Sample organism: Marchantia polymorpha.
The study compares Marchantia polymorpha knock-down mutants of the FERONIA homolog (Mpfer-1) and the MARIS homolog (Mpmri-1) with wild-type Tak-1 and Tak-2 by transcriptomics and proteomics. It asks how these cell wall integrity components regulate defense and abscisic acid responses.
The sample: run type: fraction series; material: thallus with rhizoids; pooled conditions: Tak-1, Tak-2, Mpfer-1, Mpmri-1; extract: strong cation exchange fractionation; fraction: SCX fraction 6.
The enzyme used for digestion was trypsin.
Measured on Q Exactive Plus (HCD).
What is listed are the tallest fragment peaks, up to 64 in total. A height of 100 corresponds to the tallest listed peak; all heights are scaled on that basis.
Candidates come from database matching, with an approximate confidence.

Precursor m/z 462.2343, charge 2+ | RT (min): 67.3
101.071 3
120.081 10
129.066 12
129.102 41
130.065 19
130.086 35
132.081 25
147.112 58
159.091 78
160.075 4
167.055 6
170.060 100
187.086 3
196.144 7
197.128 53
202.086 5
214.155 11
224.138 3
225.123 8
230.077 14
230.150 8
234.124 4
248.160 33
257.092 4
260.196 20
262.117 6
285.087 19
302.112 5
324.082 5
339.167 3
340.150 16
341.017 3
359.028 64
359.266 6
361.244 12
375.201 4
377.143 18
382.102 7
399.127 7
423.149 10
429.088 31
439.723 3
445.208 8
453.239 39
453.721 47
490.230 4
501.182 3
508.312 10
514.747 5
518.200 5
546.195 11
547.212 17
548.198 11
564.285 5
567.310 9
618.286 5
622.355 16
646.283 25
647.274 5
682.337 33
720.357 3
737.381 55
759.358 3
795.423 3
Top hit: WDNFLTK
Estimated confidence: near certain, 99%
Calculated monoisotopic mass: 922.4549 Da | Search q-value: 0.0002 | Protein: Photosystem I P700 chlorophyll a apoprotein A2 (psaB, P06408) | Organism: Marchantia polymorpha
Ions assigned: 147.112 is y1, 248.160 is y2, 361.244 is y3, 508.312 is y4, 622.355 is y5, 737.381 is y6, 302.112 is b2, 129.102 is y1-H2O, 130.086 is y1-NH3, 230.150 is y2-H2O, 720.357 is y6-NH3, 399.127 is b3-NH3, 546.195 is b4-NH3, 453.721 is p-NH3++, 375.201 is int NFL, 377.143 is int DNF, 490.230 is int DNFL, 120.081 is Imm-F, 159.091 is Imm-W